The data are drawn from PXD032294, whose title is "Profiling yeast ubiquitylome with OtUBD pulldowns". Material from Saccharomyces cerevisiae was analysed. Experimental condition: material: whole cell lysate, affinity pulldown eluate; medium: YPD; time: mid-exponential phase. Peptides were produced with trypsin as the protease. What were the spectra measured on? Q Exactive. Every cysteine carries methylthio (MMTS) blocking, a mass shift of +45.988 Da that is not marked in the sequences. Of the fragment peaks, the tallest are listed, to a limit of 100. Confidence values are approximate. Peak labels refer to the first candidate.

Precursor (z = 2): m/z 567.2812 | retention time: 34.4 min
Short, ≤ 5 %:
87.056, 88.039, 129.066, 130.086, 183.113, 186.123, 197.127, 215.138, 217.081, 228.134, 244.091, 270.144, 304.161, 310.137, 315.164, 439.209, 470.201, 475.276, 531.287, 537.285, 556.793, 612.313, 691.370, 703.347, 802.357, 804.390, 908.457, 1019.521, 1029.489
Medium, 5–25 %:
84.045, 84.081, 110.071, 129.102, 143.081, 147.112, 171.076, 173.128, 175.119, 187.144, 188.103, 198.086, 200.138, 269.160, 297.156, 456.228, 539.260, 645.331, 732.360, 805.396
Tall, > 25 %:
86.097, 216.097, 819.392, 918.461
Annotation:
ion	m/z
y1	175.12
y2	304.16
y4	531.29
y5	645.33
y6	732.36
y7	819.39
y8	918.46
b2	216.10
b3	315.16
b2-18	198.09
b3-18	297.16
a1	87.06
a2	188.10
int NL-28	200.14
int NL	228.13
Imm-E-18	84.05
Imm-L/I	86.10
Best hit: NTVSSNNLER 99%
Modified residues: none
Formula: C44H76N16O19
Calculated monoisotopic mass: 1132.5473 Da
Precursor mass error: +0.5 ppm
Organism: Saccharomyces cerevisiae